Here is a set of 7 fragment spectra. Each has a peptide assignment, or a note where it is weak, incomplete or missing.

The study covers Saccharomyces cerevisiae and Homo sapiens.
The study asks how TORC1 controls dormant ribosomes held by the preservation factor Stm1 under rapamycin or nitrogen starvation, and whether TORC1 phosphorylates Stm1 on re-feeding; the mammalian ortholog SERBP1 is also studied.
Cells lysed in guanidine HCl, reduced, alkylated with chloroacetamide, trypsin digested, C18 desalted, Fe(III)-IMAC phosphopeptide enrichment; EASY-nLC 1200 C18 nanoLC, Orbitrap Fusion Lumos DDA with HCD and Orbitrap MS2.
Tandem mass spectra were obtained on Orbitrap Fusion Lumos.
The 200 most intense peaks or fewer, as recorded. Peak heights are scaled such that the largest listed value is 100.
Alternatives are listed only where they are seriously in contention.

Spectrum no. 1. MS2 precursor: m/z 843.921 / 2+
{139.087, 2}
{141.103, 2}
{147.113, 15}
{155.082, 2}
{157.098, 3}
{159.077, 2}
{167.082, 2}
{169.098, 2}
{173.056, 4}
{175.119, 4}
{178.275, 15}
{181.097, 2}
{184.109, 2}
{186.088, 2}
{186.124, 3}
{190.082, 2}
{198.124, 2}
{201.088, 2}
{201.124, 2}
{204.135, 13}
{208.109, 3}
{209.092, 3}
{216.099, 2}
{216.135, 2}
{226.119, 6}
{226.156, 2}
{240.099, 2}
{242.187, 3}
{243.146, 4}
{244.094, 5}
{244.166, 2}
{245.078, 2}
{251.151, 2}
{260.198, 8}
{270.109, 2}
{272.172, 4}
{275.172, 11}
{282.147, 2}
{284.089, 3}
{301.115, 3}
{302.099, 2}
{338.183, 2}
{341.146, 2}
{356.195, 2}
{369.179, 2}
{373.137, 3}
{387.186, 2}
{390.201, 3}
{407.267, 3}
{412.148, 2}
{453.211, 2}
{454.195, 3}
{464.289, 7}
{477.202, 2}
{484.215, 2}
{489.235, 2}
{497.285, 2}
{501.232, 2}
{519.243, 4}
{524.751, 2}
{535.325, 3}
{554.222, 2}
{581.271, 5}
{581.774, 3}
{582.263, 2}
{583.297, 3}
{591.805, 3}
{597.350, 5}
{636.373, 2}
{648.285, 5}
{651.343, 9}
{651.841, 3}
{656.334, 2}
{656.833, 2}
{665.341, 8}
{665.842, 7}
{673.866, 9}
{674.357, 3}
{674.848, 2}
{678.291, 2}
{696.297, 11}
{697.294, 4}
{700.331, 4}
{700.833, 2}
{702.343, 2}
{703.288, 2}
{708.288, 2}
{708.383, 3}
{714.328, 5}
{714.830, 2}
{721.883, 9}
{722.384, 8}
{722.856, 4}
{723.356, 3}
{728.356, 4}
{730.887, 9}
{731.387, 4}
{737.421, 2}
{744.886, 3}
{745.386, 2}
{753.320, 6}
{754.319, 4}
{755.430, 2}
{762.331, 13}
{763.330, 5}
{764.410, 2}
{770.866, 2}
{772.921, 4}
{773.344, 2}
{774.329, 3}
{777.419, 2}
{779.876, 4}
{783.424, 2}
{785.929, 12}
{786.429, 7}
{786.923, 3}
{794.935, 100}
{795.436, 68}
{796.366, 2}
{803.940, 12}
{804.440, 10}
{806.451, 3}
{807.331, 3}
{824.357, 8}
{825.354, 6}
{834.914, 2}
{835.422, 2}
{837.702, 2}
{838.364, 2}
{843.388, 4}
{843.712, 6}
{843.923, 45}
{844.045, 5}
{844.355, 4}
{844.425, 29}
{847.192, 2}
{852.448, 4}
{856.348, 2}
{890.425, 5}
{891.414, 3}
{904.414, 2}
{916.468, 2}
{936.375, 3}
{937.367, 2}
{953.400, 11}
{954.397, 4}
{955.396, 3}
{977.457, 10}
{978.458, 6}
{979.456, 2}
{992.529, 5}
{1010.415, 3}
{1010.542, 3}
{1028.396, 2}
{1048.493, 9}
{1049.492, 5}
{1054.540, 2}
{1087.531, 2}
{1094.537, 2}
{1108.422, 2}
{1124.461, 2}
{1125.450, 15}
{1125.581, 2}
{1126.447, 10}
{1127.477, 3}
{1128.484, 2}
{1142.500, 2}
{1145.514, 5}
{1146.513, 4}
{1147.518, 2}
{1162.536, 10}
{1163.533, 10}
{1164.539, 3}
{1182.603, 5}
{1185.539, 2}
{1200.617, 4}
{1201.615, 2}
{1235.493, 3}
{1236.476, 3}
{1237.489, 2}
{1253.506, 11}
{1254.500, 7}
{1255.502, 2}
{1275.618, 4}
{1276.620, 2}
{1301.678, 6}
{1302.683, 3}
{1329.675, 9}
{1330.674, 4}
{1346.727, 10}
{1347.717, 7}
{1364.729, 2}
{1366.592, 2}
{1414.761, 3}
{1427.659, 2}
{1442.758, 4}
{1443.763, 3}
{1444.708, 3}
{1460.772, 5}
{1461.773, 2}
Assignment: KNPTRWS[Phospho]TTAGFLK, 80%; or KNPTRWST[Phospho]TAGFLK, 15%
These differ only in where the modification sits.
Precursor neutral mass: 1685.827 Da
Identified fragments (top candidate): y(1) at 147.113; y(2) at 260.198; y(3) at 407.267; y(4) at 464.289; y(5) at 535.325; y(6) at 636.373; y(7) at 737.421; y(8) at 904.414; y(12) at 1444.708; y(12)²⁺ at 722.856; y(13)²⁺ at 779.876; b(2) at 243.146; b(5) at 597.350; b(6) at 783.424; b(12) at 1427.659; b(12)²⁺ at 714.328; b(13)²⁺ at 770.866; y(2)-H2O at 242.187; y(8)-H3PO4 at 806.451; y(9)-H3PO4 at 992.529; y(12)-H3PO4 at 1346.727; y(12)-H3PO4²⁺ at 673.866; y(13)-H3PO4 at 1460.772; y(13)-H3PO4²⁺ at 730.887; b(2)-NH3 at 226.119; b(7)-H3PO4 at 852.448; b(9)-H3PO4 at 1054.540; b(10)-H3PO4 at 1125.581; b(11)-H3PO4 at 1182.603; b(11)-H3PO4²⁺ at 591.805; b(12)-H3PO4 at 1329.675; b(12)-H3PO4²⁺ at 665.341; b(13)-H3PO4 at 1442.758; b(13)-H3PO4²⁺ at 721.883; a(6) at 755.430; precursor-H3PO4²⁺ at 794.935; precursor-H2O²⁺ at 834.914; precursor²⁺ at 843.923; PTRWS[Phospho] internal at 708.288; b(12)-H3PO4²⁺ iso1 at 665.842; y(12)-H3PO4²⁺ iso1 at 674.357; y(12)-H3PO4²⁺ iso2 at 674.848; b(12)²⁺ iso1 at 714.830; b(13)-H3PO4²⁺ iso1 at 722.384; y(12)²⁺ iso1 at 723.356; y(13)-H3PO4²⁺ iso1 at 731.387; precursor-H3PO4²⁺ iso1 at 795.436; precursor-H2O²⁺ iso1 at 835.422; precursor²⁺ iso1 at 844.425; b(12)-H3PO4 iso1 at 1330.674; y(12)-H3PO4 iso1 at 1347.717; b(13)-H3PO4 iso1 at 1443.763; y(13)-H3PO4 iso1 at 1461.773

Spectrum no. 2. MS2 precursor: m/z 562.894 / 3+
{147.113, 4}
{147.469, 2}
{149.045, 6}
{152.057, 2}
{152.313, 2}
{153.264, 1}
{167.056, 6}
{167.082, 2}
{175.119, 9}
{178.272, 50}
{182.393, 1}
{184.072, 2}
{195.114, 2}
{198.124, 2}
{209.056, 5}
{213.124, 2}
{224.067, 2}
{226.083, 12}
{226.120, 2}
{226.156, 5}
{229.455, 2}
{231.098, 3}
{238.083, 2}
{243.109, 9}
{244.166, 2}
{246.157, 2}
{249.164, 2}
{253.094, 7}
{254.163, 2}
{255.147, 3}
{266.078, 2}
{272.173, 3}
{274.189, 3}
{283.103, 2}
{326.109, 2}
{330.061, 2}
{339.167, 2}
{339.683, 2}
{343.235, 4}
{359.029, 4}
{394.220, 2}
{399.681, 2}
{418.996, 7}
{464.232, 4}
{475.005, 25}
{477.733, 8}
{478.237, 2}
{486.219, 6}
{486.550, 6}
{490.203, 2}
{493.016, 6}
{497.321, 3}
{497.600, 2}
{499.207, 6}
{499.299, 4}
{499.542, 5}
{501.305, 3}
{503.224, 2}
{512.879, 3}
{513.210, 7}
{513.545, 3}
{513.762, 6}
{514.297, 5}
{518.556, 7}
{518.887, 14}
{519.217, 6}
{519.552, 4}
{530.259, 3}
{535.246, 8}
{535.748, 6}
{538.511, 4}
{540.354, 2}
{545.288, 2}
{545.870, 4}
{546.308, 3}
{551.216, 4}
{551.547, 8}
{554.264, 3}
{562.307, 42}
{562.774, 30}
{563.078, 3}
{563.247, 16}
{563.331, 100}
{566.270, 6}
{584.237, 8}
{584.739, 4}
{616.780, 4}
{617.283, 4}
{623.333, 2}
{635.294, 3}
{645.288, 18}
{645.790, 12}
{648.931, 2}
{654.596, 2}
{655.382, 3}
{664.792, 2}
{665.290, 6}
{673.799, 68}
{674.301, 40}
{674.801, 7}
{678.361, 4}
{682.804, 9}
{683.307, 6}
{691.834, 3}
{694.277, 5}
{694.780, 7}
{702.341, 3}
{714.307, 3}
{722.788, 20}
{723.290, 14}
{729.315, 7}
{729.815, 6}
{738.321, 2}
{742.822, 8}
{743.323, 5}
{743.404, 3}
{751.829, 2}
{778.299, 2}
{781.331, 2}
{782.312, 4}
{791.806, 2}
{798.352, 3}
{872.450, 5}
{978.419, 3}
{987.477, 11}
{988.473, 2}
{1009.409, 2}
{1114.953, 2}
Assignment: NQGGYDRYS[Phospho]GGNYR, 99%
Monoisotopic mass: 1685.6584 Da | Precursor neutral mass: 1685.660 Da
Identified fragments: y(1) at 175.119; y(5) at 566.270; y(9)²⁺ at 584.237; y(11)²⁺ at 694.277; y(12)²⁺ at 722.788; b(2) at 243.109; y(6)-H3PO4 at 635.294; y(7)-H3PO4 at 798.352; y(7)-H3PO4²⁺ at 399.681; y(8)-H3PO4²⁺ at 477.733; y(9)-H3PO4²⁺ at 535.246; y(10)-H3PO4²⁺ at 616.780; y(11)-H3PO4²⁺ at 645.288; y(12)-H3PO4²⁺ at 673.799; y(13)-NH3²⁺ at 778.299; b(2)-NH3 at 226.083; b(3)-NH3 at 283.103; y(8)-H3PO4²⁺ iso1 at 478.237; y(9)-H3PO4²⁺ iso1 at 535.748; y(9)²⁺ iso1 at 584.739; y(10)-H3PO4²⁺ iso1 at 617.283; y(11)-H3PO4²⁺ iso1 at 645.790; y(12)-H3PO4²⁺ iso1 at 674.301; y(12)-H3PO4²⁺ iso2 at 674.801; y(11)²⁺ iso1 at 694.780; y(12)²⁺ iso1 at 723.290

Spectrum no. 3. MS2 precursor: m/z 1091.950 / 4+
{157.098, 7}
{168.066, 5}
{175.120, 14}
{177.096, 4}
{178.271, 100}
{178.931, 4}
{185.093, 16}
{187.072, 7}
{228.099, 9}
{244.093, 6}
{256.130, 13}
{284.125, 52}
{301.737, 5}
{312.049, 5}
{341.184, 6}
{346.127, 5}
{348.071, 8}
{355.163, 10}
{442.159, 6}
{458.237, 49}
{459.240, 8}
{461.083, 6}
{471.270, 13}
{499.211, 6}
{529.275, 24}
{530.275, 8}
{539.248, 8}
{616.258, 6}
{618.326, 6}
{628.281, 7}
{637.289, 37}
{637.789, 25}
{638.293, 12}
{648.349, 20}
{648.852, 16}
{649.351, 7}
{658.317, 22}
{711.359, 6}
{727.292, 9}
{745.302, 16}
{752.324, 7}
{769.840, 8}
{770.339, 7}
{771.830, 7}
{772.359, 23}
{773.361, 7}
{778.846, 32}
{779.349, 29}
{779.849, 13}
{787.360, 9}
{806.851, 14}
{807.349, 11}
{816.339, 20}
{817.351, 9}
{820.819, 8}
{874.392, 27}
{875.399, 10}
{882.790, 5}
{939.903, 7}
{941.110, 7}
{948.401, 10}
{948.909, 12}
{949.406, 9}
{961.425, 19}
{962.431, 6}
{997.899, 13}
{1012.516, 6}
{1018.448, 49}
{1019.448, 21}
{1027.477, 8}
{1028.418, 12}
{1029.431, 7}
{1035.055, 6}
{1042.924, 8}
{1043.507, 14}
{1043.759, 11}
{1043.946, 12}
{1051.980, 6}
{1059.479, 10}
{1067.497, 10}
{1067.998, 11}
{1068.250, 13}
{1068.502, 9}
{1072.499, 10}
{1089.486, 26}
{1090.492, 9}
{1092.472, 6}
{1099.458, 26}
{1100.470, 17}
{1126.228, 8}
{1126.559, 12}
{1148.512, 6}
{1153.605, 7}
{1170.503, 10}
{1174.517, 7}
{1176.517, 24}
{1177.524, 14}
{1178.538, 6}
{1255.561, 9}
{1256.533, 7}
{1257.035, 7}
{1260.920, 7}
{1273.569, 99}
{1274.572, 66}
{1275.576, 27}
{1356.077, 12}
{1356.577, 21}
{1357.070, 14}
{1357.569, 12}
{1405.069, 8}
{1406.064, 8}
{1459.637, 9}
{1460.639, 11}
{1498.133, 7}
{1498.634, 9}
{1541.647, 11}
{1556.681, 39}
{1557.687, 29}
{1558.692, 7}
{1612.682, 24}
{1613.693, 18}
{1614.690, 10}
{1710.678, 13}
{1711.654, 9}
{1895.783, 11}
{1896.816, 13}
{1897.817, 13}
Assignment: none found
Precursor neutral mass: 4363.771 Da

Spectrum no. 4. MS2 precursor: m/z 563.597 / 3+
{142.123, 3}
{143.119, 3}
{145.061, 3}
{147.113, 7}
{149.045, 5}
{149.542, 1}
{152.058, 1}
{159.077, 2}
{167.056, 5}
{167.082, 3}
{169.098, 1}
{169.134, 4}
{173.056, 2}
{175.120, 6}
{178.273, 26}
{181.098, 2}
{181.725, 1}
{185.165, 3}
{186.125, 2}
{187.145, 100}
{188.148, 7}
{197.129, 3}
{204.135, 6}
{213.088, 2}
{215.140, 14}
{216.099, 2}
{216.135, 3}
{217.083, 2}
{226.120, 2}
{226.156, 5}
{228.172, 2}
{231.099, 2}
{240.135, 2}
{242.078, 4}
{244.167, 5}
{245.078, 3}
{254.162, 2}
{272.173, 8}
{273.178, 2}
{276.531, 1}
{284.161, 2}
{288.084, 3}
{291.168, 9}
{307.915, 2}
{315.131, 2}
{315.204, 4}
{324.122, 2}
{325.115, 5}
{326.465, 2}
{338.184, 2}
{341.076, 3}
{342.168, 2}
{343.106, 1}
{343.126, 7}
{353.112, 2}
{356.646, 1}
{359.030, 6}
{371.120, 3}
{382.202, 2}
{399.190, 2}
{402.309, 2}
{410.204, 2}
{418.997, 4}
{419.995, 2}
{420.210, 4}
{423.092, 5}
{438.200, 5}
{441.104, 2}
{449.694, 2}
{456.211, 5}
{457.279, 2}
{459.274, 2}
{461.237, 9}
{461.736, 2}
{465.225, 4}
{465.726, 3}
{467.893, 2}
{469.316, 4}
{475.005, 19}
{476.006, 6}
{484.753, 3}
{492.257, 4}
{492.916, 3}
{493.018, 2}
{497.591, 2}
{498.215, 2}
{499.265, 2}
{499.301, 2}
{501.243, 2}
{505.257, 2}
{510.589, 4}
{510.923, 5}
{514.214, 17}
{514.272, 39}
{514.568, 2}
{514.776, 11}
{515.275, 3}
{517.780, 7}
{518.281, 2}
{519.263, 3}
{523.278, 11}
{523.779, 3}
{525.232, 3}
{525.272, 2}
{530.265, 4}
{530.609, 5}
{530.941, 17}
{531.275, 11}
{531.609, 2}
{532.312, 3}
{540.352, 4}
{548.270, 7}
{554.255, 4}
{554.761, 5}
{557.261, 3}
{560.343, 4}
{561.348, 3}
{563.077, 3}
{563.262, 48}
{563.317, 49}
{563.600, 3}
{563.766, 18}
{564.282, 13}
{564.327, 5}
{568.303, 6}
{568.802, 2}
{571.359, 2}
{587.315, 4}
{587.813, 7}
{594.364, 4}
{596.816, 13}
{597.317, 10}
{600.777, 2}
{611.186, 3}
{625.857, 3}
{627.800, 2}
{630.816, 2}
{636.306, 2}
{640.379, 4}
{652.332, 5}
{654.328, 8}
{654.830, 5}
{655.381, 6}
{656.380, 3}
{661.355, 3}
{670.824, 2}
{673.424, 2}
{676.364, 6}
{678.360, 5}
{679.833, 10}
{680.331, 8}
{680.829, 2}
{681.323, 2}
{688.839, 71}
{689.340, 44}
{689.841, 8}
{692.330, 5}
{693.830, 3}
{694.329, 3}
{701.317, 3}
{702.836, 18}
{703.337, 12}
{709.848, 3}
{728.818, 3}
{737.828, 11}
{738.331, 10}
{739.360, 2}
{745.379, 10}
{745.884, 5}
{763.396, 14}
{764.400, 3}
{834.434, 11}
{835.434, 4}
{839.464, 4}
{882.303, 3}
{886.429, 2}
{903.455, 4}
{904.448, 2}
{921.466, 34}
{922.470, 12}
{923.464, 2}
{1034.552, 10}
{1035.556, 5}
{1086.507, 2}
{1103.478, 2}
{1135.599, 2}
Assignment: TIS[Phospho]DGTISASKQESGK, 99%
Monoisotopic mass: 1687.7666 Da | Precursor neutral mass: 1687.769 Da
Identified fragments: y(1) at 147.113; y(2) at 204.135; y(3) at 291.168; y(4) at 420.210; y(5) at 548.270; y(6) at 676.364; y(7) at 763.396; y(7)²⁺ at 382.202; y(8) at 834.434; y(9) at 921.466; y(9)²⁺ at 461.237; y(10) at 1034.552; y(10)²⁺ at 517.780; y(11) at 1135.599; y(11)²⁺ at 568.303; y(12)²⁺ at 596.816; y(13)²⁺ at 654.328; y(14)²⁺ at 737.828; b(2) at 215.140; y(2)-H2O at 186.125; y(9)-H2O at 903.455; y(12)-H2O²⁺ at 587.813; y(14)-H3PO4²⁺ at 688.839; y(14)-H2O²⁺ at 728.818; b(2)-H2O at 197.129; b(3)-H3PO4 at 284.161; b(4)-H3PO4 at 399.190; b(5)-H3PO4 at 456.211; b(6)-H3PO4 at 557.261; a(2) at 187.145; precursor-H3PO4³⁺ at 530.941; precursor³⁺ at 563.600; SG internal at 145.061; GT internal at 159.077; DG internal at 173.056; SK internal at 216.135; ES internal at 217.083; S[Phospho]DGT internal at 441.104; a(2) iso1 at 188.148; y(9)²⁺ iso1 at 461.736; y(10)²⁺ iso1 at 518.281; precursor-H3PO4³⁺ iso1 at 531.275; precursor-H3PO4³⁺ iso2 at 531.609; y(11)²⁺ iso1 at 568.802; y(12)²⁺ iso1 at 597.317; y(13)²⁺ iso1 at 654.830; y(14)-H3PO4²⁺ iso1 at 689.340; y(14)-H3PO4²⁺ iso2 at 689.841; y(14)²⁺ iso1 at 738.331; y(7) iso1 at 764.400; y(8) iso1 at 835.434; y(9)-H2O iso1 at 904.448; y(9) iso1 at 922.470; y(9) iso2 at 923.464; y(10) iso1 at 1035.556

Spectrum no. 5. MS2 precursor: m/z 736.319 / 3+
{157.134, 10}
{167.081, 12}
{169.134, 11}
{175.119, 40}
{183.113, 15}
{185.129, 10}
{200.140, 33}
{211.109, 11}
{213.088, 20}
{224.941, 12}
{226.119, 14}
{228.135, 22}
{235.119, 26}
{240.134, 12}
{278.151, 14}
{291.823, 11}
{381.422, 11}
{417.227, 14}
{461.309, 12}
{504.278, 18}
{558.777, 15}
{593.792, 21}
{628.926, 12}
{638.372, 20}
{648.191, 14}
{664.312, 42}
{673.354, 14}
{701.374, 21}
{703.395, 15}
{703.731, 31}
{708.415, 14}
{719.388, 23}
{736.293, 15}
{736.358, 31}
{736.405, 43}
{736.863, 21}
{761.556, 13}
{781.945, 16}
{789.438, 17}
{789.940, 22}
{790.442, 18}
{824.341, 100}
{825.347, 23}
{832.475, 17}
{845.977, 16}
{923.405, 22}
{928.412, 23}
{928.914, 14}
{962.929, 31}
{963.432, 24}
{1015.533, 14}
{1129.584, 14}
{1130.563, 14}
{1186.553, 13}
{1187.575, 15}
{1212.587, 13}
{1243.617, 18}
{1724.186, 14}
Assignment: no confident match
Precursor neutral mass: 2205.935 Da

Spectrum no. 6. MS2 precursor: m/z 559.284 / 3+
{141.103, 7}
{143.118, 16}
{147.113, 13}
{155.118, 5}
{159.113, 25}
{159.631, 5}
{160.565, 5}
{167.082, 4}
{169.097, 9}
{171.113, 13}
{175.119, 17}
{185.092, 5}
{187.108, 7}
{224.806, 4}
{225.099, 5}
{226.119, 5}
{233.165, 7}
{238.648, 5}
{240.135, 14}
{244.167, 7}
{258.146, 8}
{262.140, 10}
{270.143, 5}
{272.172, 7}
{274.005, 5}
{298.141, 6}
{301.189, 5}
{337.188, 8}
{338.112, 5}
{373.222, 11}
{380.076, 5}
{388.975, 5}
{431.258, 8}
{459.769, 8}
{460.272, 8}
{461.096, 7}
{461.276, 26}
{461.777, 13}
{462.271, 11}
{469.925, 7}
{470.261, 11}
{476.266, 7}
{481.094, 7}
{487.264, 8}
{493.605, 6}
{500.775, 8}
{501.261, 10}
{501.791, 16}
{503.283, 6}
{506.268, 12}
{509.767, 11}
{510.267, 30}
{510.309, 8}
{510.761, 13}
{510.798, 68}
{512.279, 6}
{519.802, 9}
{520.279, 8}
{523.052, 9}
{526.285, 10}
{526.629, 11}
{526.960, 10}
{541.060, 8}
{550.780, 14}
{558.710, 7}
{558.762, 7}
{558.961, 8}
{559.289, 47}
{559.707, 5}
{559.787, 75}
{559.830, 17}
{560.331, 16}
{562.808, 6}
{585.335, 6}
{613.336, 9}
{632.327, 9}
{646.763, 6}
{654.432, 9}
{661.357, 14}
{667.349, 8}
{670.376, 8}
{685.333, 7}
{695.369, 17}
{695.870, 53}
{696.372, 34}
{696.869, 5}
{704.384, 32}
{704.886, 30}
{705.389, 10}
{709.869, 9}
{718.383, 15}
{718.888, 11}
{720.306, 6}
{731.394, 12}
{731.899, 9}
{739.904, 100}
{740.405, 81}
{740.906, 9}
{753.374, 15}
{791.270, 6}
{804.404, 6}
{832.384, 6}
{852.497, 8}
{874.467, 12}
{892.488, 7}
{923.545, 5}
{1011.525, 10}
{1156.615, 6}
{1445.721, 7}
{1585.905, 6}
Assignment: VAS[Phospho]LTLHNKELQDK, 90%; or VASLT[Phospho]LHNKELQDK, 5%
These differ only in where the modification sits.
Monoisotopic mass: 1674.8342 Da | Precursor neutral mass: 1674.830 Da
Identified fragments (top candidate): y(1) at 147.113; y(2) at 262.140; y(4) at 503.283; y(5) at 632.327; y(7) at 874.467; y(8) at 1011.525; y(8)²⁺ at 506.268; y(9)²⁺ at 562.808; y(10)²⁺ at 613.336; y(12)²⁺ at 753.374; b(2) at 171.113; b(3) at 338.112; y(11)-NH3²⁺ at 661.357; y(13)-H3PO4²⁺ at 739.904; b(3)-H3PO4 at 240.135; a(2) at 143.118; precursor-H3PO4³⁺ at 526.629; precursor³⁺ at 559.289; precursor-H3PO4³⁺ iso1 at 526.960; y(13)-H3PO4²⁺ iso1 at 740.405; y(13)-H3PO4²⁺ iso2 at 740.906

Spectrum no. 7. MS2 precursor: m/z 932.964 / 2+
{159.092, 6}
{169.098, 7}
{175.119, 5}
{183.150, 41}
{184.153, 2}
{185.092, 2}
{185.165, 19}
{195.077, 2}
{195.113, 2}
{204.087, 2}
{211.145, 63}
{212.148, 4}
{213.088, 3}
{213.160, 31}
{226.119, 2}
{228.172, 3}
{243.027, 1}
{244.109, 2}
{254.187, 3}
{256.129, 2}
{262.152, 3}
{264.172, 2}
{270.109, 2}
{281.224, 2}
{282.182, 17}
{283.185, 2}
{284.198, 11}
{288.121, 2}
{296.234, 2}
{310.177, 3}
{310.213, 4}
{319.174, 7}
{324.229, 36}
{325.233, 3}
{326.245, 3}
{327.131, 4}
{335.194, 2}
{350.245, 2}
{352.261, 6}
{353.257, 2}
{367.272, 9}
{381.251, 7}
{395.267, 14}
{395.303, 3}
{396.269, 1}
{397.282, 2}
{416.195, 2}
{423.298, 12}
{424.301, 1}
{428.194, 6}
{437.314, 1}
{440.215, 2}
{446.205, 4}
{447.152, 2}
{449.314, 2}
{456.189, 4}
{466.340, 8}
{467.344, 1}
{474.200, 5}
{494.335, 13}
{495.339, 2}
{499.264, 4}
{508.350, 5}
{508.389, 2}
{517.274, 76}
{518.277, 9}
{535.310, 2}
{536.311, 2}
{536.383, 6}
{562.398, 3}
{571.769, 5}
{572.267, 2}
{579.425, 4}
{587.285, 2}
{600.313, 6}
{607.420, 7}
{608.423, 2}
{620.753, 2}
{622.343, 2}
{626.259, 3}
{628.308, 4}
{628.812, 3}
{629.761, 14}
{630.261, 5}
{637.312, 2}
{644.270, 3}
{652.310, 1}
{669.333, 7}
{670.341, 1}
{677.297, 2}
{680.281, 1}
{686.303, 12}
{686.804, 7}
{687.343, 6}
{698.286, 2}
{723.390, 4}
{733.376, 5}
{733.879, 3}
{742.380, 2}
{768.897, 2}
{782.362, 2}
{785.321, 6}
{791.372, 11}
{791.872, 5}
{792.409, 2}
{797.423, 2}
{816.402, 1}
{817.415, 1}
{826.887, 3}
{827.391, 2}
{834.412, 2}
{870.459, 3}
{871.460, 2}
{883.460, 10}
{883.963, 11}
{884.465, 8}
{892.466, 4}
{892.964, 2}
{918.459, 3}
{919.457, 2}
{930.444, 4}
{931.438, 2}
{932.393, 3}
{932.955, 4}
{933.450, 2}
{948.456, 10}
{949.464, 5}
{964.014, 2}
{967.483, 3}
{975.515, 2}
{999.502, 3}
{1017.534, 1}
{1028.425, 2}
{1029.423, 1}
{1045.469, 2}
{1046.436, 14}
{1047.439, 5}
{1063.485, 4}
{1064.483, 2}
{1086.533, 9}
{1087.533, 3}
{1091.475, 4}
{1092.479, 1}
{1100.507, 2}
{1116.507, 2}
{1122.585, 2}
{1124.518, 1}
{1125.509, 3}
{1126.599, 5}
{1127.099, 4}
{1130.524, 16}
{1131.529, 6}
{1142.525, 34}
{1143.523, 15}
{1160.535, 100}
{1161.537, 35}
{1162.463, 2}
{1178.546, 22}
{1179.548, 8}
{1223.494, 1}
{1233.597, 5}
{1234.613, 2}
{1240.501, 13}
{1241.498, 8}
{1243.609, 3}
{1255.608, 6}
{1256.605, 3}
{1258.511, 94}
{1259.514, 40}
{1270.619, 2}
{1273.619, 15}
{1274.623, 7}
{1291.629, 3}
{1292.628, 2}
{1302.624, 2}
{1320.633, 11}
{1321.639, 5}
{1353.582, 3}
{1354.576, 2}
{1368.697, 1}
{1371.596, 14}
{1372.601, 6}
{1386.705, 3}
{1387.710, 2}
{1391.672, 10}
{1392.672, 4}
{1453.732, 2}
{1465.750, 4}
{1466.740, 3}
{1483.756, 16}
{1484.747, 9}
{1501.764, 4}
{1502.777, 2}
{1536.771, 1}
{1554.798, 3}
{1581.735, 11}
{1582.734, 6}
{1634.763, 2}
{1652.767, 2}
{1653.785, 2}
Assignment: VLAPILPDNFST[Phospho]PTGSR, 90%; or VLAPILPDNFS[Phospho]TPTGSR, 10%
These differ only in where the modification sits.
Monoisotopic mass: 1863.9132 Da | Precursor neutral mass: 1863.913 Da
Identified fragments (top candidate): y(1) at 175.119; y(2) at 262.152; y(3) at 319.174; y(5) at 517.274; y(6) at 698.286; y(7) at 785.321; y(9) at 1046.436; y(11) at 1258.511; y(11)²⁺ at 629.761; y(12) at 1371.596; y(12)²⁺ at 686.303; y(14) at 1581.735; y(14)²⁺ at 791.372; y(15) at 1652.767; y(15)²⁺ at 826.887; b(2) at 213.160; b(3) at 284.198; b(4) at 381.251; b(5) at 494.335; b(6) at 607.420; y(5)-H2O at 499.264; y(6)-H3PO4 at 600.313; y(6)-H2O at 680.281; y(7)-H3PO4 at 687.343; y(8)-H3PO4 at 834.412; y(9)-H3PO4 at 948.456; y(9)-H2O at 1028.425; y(10)-H3PO4 at 1063.485; y(11)-H3PO4 at 1160.535; y(11)-H2O at 1240.501; y(11)-H2O²⁺ at 620.753; y(12)-H3PO4 at 1273.619; y(12)-H2O at 1353.582; y(12)-H3PO4²⁺ at 637.312; y(12)-H2O²⁺ at 677.297; y(13)-H3PO4 at 1386.705; y(14)-H3PO4 at 1483.756; y(14)-H3PO4²⁺ at 742.380; y(14)-H2O²⁺ at 782.362; y(15)-H3PO4 at 1554.798; y(15)-H2O at 1634.763; a(2) at 185.165; a(4) at 353.257; a(5) at 466.340; a(6) at 579.425; precursor²⁺ at 932.955; AP internal at 169.098; PI-CO internal at 183.150; PD-CO internal at 185.092; PI internal at 211.145; PD internal at 213.088; PTG internal at 256.129; LAP internal at 282.182; PIL internal at 324.229; PDN internal at 327.131; LAPI internal at 395.267; LPDN internal at 440.215; PDNF internal at 474.200; PILPD internal at 536.311; PI-CO internal iso1 at 184.153; PI internal iso1 at 212.148; LAP internal iso1 at 283.185; PIL internal iso1 at 325.233; LAPI internal iso1 at 396.269; a(5) iso1 at 467.344; b(5) iso1 at 495.339; y(5) iso1 at 518.277; b(6) iso1 at 608.423; y(11)²⁺ iso1 at 630.261; y(12)²⁺ iso1 at 686.804; y(14)²⁺ iso1 at 791.872; y(15)²⁺ iso1 at 827.391; precursor²⁺ iso1 at 933.450; y(9)-H3PO4 iso1 at 949.464; y(9)-H2O iso1 at 1029.423; y(9) iso1 at 1047.439; y(10)-H3PO4 iso1 at 1064.483; y(11)-H3PO4 iso1 at 1161.537; y(11)-H2O iso1 at 1241.498; y(11) iso1 at 1259.514; y(12)-H3PO4 iso1 at 1274.623; y(12)-H2O iso1 at 1354.576; y(12) iso1 at 1372.601; y(13)-H3PO4 iso1 at 1387.710; y(14)-H3PO4 iso1 at 1484.747; y(14) iso1 at 1582.734; y(15) iso1 at 1653.785